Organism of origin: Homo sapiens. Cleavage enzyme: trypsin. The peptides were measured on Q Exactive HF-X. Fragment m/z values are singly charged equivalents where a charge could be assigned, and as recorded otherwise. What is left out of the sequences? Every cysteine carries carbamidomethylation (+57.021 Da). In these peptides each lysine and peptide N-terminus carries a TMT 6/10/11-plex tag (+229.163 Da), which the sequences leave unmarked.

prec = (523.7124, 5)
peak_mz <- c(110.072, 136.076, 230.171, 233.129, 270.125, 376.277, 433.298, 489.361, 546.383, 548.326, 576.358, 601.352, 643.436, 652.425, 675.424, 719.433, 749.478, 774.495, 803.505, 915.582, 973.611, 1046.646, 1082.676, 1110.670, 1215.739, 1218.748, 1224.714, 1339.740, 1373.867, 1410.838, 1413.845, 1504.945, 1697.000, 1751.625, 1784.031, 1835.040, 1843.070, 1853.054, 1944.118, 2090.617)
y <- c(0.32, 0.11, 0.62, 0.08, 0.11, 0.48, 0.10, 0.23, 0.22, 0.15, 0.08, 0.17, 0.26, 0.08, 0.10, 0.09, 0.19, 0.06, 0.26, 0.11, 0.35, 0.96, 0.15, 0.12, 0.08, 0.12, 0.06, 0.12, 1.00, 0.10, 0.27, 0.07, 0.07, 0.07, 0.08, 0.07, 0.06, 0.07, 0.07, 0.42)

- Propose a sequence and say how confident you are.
  TKDLGHNDKSSTPGLK
Reliability: very strong

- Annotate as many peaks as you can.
  376.28 y1
489.36 y2
546.38 y3
643.44 y4
803.51 b3
973.61 b5
1110.67 b6
1224.71 b7
1339.74 b8
1697.00 b9
1784.03 b10
1853.05 b11-H2O
1082.68 a6
110.07 imm H
230.17 cleaved tag

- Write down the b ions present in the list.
  b3, b5, b6, b7, b8, b9 and b10.

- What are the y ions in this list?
  y1, y2, y3 and y4.